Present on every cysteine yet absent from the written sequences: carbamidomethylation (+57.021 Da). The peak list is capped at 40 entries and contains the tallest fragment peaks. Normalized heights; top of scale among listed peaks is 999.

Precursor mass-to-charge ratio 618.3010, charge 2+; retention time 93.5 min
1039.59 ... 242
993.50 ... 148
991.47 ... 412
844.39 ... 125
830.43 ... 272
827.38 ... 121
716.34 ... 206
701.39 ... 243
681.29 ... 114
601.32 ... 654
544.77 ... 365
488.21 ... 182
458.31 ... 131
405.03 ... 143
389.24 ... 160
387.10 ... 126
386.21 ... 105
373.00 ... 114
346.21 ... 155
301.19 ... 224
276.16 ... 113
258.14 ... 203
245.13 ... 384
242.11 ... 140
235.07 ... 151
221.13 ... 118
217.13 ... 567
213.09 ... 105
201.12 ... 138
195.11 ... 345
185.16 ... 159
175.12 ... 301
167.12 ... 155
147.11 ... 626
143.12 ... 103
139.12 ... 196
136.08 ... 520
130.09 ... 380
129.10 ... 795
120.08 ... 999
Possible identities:
- FPFQDPDLEK	very high, 99%
Calculated mass: 1234.5870 Da | Explained intensity: 58% | Source protein: Exocyst complex component 6 (EXOC6, Q8TAG9) | Taxon: Homo sapiens | Measured neutral mass: 1234.587 Da | Residues the ladder does not order: F3-Q4, P6-D7
Identified fragments:
- 120.08: immonium F
- 129.10: y1-H2O
- 130.09: y1-NH3
- 147.11: y1
- 213.09: internal-DP
- 217.13: a2
- 245.13: b2
- 258.14: y2-H2O
- 276.16: y2
- 389.24: y3
- 488.21: internal-PFQD
- 544.77: y9^2
- 601.32: y5
- 716.34: y6
- 827.38: y7-NH3
- 991.47: y8

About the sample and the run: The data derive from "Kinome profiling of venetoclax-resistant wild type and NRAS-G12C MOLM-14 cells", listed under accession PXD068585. The biological source of the sample is Homo sapiens. Experimental condition: strain: MOLM-14; material: cells; genotype: NRAS G12C; extract: multiplexed kinase inhibitor bead enrichment. The proteins were cleaved with trypsin. MS instrument: Q Exactive HF | fragmentation: HCD.